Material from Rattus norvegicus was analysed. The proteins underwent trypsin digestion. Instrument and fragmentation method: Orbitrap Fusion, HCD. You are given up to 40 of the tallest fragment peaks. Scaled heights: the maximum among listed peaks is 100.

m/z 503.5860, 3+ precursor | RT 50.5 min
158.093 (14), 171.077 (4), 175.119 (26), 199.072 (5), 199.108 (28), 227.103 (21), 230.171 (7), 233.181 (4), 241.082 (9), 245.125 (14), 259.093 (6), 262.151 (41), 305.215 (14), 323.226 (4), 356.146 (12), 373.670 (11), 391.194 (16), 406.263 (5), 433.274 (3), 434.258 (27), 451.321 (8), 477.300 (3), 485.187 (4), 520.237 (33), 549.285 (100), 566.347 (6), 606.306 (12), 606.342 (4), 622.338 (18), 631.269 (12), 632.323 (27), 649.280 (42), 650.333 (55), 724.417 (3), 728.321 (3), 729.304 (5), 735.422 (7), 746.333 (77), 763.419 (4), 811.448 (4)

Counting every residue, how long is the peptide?
Residues: 10.

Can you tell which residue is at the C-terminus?
Arginine, R.

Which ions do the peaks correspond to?
ion	m/z
y1 +R	175.119
y2 +S	262.151
y3 +E	391.194
y4 +E	520.237
y5 +E	649.280
y6 +P	746.333
y6^2	373.670
b1 +[+304.2071]-E	434.258
b2 +D	549.285
b3 +T	650.333
b4 +L	763.419
y1-NH3	158.093
y2-NH3	245.125
y5-H2O	631.269
y6-H2O	728.321
y6-NH3	729.304
b3-H2O	632.323
a1	406.263
a3	622.338
a4	735.422
internal PE-CO	199.108
internal PE	227.103
internal EE-H2O	241.082
internal EE	259.093
internal PEE	356.146
internal PEEE	485.187
tag ion	305.215

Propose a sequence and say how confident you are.
[+304.2071]-EDTLPEEESR
Posterior probability: 99%

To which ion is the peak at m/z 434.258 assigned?
That peak, m/z 434.258, is b1: the first residue (E), charge 1+.

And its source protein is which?
Erythrocyte membrane protein band 4.1-like 2 (Epb41l2, A0A0G2K162), residues 115 to 124.

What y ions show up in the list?
y1, y2, y3, y4, y5 and y6.

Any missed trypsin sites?
Count: 0.